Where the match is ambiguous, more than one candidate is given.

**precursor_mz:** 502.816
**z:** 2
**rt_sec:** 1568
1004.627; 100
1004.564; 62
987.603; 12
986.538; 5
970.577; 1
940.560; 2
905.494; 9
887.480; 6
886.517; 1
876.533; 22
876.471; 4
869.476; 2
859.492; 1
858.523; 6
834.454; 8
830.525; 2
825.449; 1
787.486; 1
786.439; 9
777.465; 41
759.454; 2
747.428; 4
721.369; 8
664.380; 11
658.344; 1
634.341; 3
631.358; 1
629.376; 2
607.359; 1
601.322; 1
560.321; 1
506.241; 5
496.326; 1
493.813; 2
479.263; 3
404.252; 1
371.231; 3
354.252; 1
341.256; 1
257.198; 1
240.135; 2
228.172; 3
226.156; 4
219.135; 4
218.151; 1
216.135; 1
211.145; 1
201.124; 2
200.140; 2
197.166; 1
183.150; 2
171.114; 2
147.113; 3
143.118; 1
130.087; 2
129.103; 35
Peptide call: KVLGKGGFAK (high, 99%)
Elemental formula: C47H81N13O11 | Matched intensity: 58% | Backbone bonds with an ion: 7 of 9 | Protein match: Serine/threonine-protein kinase PLK2 (PLK2, Q9NYY3) | Protein positions: 86-95 | Neutral mass: 1003.617 Da
Peak annotations: [(129.10, "y1-H2O"), (130.09, "y1-NH3"), (147.11, "y1"), (200.14, "y2-H2O"), (201.12, "y2-NH3"), (211.15, "b2-NH3"), (218.15, "y2"), (228.17, "b2"), (240.14, "y5²⁺"), (341.26, "b3"), (479.26, "y5"), (493.81, "precursor-H2O²⁺"), (607.36, "y6"), (664.38, "y7"), (777.47, "y8"), (787.49, "b8"), (830.53, "a9"), (858.52, "b9"), (876.53, "y9"), (1004.63, "precursor")]
Further peaks fit a co-eluting peptide: KEITEGKTV (2+), giving y2 219.14, b3 371.23, y4 404.25, b5 601.32, y6 634.34, b6 658.34, y7 747.43, b7 786.44, y8 876.47

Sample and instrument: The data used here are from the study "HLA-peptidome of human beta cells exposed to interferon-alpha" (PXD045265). The origin of the sample is Homo sapiens. The sample: strain: ECN90 beta-cell line; material: pancreatic beta cells; treatment: interferon-alpha; fraction: even HPLC fractions pool. The peptides were measured without protease digestion. Spectra from Q Exactive HF.